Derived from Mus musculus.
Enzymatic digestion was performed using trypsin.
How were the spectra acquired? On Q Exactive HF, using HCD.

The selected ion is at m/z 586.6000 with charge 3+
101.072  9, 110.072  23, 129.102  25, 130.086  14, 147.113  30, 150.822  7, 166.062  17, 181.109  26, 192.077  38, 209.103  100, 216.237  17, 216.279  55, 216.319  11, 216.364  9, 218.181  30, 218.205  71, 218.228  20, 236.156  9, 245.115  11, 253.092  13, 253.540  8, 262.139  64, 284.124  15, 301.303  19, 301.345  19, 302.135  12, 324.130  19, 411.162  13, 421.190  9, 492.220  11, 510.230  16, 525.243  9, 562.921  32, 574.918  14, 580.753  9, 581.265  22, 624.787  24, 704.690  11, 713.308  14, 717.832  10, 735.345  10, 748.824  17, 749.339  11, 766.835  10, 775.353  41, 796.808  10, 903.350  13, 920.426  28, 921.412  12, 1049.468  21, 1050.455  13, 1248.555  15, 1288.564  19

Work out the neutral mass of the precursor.
Neutral mass = 3 × (m/z − 1.00728) = 1756.778 Da.

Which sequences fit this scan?
AHDSVAQEGQCRVDDK
Conf.: almost certain

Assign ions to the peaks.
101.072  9 [immonium Q], 110.072  23 [immonium H], 129.102  25 [y1-H2O], 130.086  14 [y1-NH3], 147.113  30 [y1], 150.822  7 [unassigned], 166.062  17 [unassigned], 181.109  26 [a2], 192.077  38 [unassigned], 209.103  100 [b2], 216.237  17 [unassigned], 216.279  55 [unassigned], 216.319  11 [unassigned], 216.364  9 [unassigned], 218.181  30 [unassigned], 218.205  71 [unassigned], 218.228  20 [unassigned], 236.156  9 [unassigned], 245.115  11 [y2-NH3], 253.092  13 [HD internal], 253.540  8 [unassigned], 262.139  64 [y2], 284.124  15 [DSV-H2O internal], 301.303  19 [unassigned], 301.345  19 [unassigned], 302.135  12 [DSV internal], 324.130  19 [b3], 411.162  13 [b4], 421.190  9 [unassigned], 492.220  11 [b5-H2O], 510.230  16 [b5], 525.243  9 [y9++], 562.921  32 [y15+++], 574.918  14 [unassigned], 580.753  9 [y10-NH3++], 581.265  22 [b6], 624.787  24 [y11++], 704.690  11 [unassigned], 713.308  14 [unassigned], 717.832  10 [y13++], 735.345  10 [y6], 748.824  17 [b14++], 749.339  11 [unassigned], 766.835  10 [y14-NH3++], 775.353  41 [y14++], 796.808  10 [unassigned], 903.350  13 [unassigned], 920.426  28 [y8], 921.412  12 [unassigned], 1049.468  21 [y9], 1050.455  13 [unassigned], 1248.555  15 [y11], 1288.564  19 [unassigned]